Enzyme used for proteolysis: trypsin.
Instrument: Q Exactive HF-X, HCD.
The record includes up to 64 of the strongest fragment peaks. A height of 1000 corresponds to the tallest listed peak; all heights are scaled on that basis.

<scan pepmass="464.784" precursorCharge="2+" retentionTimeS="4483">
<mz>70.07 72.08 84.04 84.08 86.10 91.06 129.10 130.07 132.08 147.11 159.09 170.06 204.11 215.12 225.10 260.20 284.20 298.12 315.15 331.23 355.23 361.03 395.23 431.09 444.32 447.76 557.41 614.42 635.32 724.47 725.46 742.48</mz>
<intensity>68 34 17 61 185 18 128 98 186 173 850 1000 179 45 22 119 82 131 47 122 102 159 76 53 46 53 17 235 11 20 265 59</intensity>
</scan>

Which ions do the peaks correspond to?
147.11 (y1); 260.20 (y2); 331.23 (y3); 444.32 (y4); 557.41 (y5); 614.42 (y6); 742.48 (y7); 315.15 (b2); 129.10 (y1-H2O); 725.46 (y7-NH3); 298.12 (b2-NH3); 284.20 (internal GLL); 355.23 (internal GLLA); 84.04 (Q-NH3 immonium); 84.08 (K-NH3 immonium); 86.10 (L/I immonium); 159.09 (W immonium)

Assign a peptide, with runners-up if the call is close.
WQGLLALK
Match probability: 0.99

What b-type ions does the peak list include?
b2.

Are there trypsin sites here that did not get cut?
Count: 0.

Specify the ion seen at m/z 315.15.
m/z 315.15 is identified as b2, representing the first 2 residues (WQ), charge 1+.

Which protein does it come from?
Msx2-interacting protein (Spen, Q62504), residues 3489 to 3496.